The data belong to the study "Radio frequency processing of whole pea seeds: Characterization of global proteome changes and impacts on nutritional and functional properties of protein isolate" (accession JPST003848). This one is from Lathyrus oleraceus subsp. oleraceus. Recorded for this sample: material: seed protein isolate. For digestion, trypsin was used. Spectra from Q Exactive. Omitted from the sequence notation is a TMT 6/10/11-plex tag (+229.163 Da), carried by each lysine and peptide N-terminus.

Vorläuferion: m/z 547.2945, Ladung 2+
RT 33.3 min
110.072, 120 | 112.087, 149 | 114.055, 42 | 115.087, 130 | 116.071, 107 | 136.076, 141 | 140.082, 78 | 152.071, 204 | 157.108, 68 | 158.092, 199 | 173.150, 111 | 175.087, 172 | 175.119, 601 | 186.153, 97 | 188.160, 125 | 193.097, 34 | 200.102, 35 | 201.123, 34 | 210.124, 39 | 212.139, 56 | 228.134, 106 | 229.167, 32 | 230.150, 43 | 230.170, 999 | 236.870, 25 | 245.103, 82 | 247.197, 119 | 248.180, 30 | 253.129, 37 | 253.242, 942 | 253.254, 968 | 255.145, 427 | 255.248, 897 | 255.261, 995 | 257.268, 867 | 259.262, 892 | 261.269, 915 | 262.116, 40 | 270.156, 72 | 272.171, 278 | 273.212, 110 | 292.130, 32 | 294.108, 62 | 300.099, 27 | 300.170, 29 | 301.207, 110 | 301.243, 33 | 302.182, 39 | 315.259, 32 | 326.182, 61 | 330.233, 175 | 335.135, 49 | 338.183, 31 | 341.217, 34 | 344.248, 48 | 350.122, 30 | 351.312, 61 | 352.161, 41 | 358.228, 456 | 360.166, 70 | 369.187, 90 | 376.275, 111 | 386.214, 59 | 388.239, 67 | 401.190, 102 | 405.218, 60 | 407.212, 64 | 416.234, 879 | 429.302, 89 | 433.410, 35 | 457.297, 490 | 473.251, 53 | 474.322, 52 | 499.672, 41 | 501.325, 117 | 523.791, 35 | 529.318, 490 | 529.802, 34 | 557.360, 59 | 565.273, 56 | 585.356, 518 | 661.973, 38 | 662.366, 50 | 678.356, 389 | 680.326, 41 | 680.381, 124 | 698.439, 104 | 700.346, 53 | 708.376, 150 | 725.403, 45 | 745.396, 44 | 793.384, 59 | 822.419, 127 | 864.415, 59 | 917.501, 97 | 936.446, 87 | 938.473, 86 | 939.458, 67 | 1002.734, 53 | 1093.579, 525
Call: unidentified
Neutral mass: 1092.574 Da